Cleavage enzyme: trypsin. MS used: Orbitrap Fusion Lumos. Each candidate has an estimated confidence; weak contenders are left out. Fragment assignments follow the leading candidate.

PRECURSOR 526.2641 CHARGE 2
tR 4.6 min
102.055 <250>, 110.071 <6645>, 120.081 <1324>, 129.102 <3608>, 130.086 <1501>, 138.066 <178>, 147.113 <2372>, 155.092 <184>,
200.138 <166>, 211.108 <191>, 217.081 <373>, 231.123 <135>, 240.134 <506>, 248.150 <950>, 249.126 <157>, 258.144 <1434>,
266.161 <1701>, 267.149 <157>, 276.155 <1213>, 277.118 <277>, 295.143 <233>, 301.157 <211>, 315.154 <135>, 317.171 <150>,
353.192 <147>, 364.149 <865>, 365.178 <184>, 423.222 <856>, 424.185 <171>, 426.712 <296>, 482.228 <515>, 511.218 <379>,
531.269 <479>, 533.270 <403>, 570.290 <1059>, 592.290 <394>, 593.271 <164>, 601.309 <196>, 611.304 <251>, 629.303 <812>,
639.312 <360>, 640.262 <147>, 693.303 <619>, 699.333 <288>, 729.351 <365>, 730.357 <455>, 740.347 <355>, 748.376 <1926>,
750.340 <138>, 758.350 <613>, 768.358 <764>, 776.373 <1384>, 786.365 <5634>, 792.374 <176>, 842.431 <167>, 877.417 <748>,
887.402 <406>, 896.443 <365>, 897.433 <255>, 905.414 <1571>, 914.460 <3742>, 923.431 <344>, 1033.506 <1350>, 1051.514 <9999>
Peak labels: 147.113 (y1), 276.155 (y2), 423.222 (y3), 570.290 (y4), 699.333 (y5), 786.365 (y6), 914.460 (y7), 266.161 (b2), 353.192 (b3), 629.303 (b5), 315.154 (b5++), 776.373 (b6), 905.414 (b7), 129.102 (y1-H2O), 130.086 (y1-NH3), 258.144 (y2-H2O), 768.358 (y6-H2O), 896.443 (y7-H2O), 897.433 (y7-NH3), 248.150 (b2-H2O), 887.402 (b7-H2O), 601.309 (a5), 748.376 (a6), 877.417 (a7), 1051.514 (p), 217.081 (int(SE)), 267.149 (int(FF-CO)), 277.118 (int(EF)), 295.143 (int(FF)), 364.149 (int(SEF)), 424.185 (int(EFF)), 511.218 (int(SEFF)), 102.055 (immonium E), 110.071 (immonium H), 120.081 (immonium F)
Peptide call: HKSEFFEK (99%)
Modified residues: none
Molecular formula: C49H70N12O14
Theoretical neutral mass: 1050.5134 Da
Intensity explained: 85%
Cleavages seen: 7 of 7
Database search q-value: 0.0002
Stretches of unproven order: none